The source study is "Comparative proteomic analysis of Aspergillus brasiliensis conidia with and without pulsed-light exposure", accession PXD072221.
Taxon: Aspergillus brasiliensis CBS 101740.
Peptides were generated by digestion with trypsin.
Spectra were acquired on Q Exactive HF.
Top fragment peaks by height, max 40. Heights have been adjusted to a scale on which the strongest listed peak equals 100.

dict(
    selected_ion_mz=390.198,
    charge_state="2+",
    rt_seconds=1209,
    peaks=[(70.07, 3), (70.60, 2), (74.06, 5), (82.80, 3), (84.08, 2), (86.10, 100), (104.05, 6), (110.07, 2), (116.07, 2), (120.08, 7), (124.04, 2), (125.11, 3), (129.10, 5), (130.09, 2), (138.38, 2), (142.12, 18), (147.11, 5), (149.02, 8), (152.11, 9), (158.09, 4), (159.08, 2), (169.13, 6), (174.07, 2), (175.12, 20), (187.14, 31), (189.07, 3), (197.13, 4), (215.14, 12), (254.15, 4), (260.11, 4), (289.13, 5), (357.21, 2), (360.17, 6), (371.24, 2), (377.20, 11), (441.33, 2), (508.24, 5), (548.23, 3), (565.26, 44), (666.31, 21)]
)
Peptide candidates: {"LTGMAMR": "99%"}
Mods: none
Molecular formula: C31H58N10O9S2
Theoretical neutral mass: 778.3830 Da
Bonds covered: 5 of 6
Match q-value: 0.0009
Protein: Glyceraldehyde-3-phosphate dehydrogenase (ASPBRDRAFT_196232, A0A1L9UKG1)
Residues: 227-233
Protein's organism: Aspergillus brasiliensis
Observed mass: 778.381 Da
Order not fixed by the main ion series: A5-M6
Explained peaks:
| m/z | ion |
|---|---|
| 74.06 | T immonium |
| 86.10 | L/I immonium |
| 104.05 | M immonium |
| 158.09 | y1-NH3 |
| 159.08 | internal-TG |
| 175.12 | y1 |
| 187.14 | a2 |
| 189.07 | internal-GM |
| 197.13 | b2-H2O |
| 215.14 | b2 |
| 254.15 | b3-H2O |
| 260.11 | internal-GMA |
| 289.13 | y2-NH3 |
| 360.17 | y3-NH3 |
| 377.20 | y3 |
| 508.24 | y4 |
| 548.23 | y5-NH3 |
| 565.26 | y5 |
| 666.31 | y6 |